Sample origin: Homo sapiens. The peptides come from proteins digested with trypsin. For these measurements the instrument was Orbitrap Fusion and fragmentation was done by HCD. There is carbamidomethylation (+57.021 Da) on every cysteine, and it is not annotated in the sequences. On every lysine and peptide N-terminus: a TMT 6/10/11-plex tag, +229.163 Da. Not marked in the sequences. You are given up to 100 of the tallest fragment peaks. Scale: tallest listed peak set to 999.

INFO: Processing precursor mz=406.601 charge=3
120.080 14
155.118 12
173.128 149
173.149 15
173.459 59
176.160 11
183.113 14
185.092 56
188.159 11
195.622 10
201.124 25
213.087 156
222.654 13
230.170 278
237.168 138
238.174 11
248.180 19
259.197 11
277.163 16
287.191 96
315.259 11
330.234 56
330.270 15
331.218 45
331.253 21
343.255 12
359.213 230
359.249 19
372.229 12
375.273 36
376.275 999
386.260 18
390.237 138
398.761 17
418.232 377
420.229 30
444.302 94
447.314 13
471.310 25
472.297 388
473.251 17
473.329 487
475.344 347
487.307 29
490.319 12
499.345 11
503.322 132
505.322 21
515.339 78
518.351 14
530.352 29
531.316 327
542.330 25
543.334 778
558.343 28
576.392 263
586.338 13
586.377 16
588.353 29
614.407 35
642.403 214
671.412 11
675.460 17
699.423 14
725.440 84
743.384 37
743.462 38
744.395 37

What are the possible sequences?
EIAVTVK [99%]

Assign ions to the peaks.
internal-VT-CO 173.13, internal-VT-H2O 183.11, internal-VT 201.12, whole tag 230.17, y2 2+ 238.17, a1 331.22, b1 359.21, y1-NH3 359.25, y1 376.28, a2 444.30, b2 472.30, y2 475.34, a3 515.34, b3 543.33, y3 576.39, a4 614.41, b4 642.40, y4 675.46, b5-H2O 725.44